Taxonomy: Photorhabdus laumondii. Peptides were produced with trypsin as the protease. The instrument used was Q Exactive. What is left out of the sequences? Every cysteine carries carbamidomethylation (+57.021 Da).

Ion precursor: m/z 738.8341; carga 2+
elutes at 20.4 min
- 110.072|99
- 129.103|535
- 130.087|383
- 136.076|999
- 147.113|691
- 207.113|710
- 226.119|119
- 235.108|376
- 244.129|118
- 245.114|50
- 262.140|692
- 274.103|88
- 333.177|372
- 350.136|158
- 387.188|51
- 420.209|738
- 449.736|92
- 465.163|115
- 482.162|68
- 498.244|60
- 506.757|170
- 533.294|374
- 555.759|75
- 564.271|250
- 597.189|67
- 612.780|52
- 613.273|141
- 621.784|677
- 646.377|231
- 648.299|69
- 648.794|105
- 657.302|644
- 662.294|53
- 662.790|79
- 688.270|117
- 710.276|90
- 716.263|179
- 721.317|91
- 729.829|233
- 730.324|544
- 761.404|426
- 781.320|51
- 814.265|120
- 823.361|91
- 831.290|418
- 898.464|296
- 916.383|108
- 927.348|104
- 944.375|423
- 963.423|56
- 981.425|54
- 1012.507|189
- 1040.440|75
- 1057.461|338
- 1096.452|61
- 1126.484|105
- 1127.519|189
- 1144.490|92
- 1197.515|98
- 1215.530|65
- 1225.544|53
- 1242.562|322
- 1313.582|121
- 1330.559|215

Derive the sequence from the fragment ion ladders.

From precursor m/z 738.8341 and charge 2+, the neutral mass comes to 1475.654 Da.

y-ion ladder, read starting at the C-terminus, from H2O plus a proton (19.018):
y1 147.113: +128.095 = K
y2 262.140: +115.027 = D
y3 333.177: +71.037 = A
y4 420.209: +87.032 = S
y5 533.294: +113.085 = L/I
y6 646.377: +113.083 = L/I
y7 761.404: +115.027 = D
y8 898.464: +137.060 = H
y9 1012.507: +114.043 = N
y11 1242.562: +230.055 = a mass that would fit D + D
What is left from the last y ion to MH+: 234.10 = a gap that could be A + Y, or F + S, or H + P

The b-ion series, read from the N-terminus, with a start of 1.007 (one proton):
b2 235.108: +234.101 = a gap that could be A + Y, or F + S, or H + P
b3 350.136: +115.028 = D
b4 465.163: +115.027 = D
b6 716.263: +251.100 = a gap that could be H + N
b7 831.290: +115.027 = D
b8 944.375: +113.085 = L/I
b9 1057.461: +113.086 = L/I
b10 1144.490: +87.029 = S
b11 1215.530: +71.040 = A
b12 1330.559: +115.029 = D
From the last b ion to the whole peptide (MH+, less water): 128.09 = K

That gives <gap 234.101>DDNHDLLSADK; these steps do not settle the rest. L stands for leucine or isoleucine, which have the same mass.

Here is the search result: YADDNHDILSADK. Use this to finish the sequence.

Gap 234.101 -> YA (234.100)
The peptide's calculated mass is 1475.653 Da.

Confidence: 99%
Marked peaks:
| m/z | ion |
|---|---|
| 136.076 | Imm-Y |
| 420.209 | y4 |
| 207.113 | a2 |
| 262.140 | y2 |
| 147.113 | y1 |
| 621.784 | y11^2+ |
| 657.302 | y12^2+ |
| 730.324 | prec-NH3^2+ |
| 129.103 | y1-H2O |
| 761.404 | y7 |
| 944.375 | b8 |
| 831.290 | b7 |
| 130.087 | y1-NH3 |
| 235.108 | b2 |
| 533.294 | y5 |
| 333.177 | y3 |
| 1057.461 | b9 |
| 1242.562 | y11 |
| 898.464 | y8 |
| 564.271 | y10^2+ |
| 729.829 | prec-H2O^2+ |
| 646.377 | y6 |
| 1330.559 | b12 |
| 1012.507 | y9 |
| 716.263 | b6 |
| 506.757 | y9^2+ |
| 350.136 | b3 |
| 613.273 | y11-NH3^2+ |
| 814.265 | b7-NH3 |
| 244.129 | y2-H2O |
| 688.270 | a6 |
| 465.163 | b4 |
| 916.383 | a8 |
| 1126.484 | b10-H2O |
| 648.794 | y12-NH3^2+ |
| 927.348 | b8-NH3 |
| 110.072 | Imm-H |
| 1197.515 | b11-H2O |
| 1144.490 | b10 |
| 449.736 | y8^2+ |
| 274.103 | int. SAD |
| 555.759 | y10-NH3^2+ |
| 1040.440 | b9-NH3 |
| 648.299 | y12-H2O^2+ |
| 482.162 | int. DDNH |
| 1215.530 | b11 |
| 498.244 | y9-NH3^2+ |
| 1225.544 | y11-NH3 |
| 612.780 | y11-H2O^2+ |
| 387.188 | int. LSAD |
| 245.114 | y2-NH3 |